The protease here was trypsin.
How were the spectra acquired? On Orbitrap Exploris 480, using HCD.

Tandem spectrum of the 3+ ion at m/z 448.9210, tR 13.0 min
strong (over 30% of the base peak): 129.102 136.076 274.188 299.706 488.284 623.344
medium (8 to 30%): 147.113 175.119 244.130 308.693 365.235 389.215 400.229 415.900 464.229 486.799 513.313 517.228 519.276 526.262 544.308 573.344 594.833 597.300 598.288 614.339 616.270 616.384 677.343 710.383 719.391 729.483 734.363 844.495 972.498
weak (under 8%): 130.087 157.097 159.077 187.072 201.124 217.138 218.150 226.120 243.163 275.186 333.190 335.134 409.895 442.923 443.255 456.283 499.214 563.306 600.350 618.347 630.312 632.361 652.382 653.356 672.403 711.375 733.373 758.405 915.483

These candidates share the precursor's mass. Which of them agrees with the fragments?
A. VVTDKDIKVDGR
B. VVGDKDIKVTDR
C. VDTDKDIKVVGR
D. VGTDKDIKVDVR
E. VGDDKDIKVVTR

Candidate D. A count of matched b and y ions gives 2 for A, 3 for B, 3 for C, 13 for D and 4 for E.

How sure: 0.99
What each peak is: 129.102 a2, 157.097 b2, 159.077 internal GT, 175.119 y1, 244.130 internal DK, 274.188 y2, 308.693 y5 2+, 365.235 y6 2+, 389.215 y3, 415.900 y11 3+, 442.923 prec-H2O 3+, 443.255 prec-H2O 3+ 13C, 456.283 internal DIKV, 486.799 y8 2+, 488.284 y4, 544.308 y9 2+, 594.833 y10 2+, 598.288 b6-H2O, 614.339 y11-H2O 2+, 616.384 y5, 623.344 y11 2+, 844.495 y7
Further peaks fit a co-eluting peptide: YGNVMASR/2 at m/z 449.22, with 333.190 y3, 335.134 b3, 464.229 y4, 677.343 y6, 734.363 y7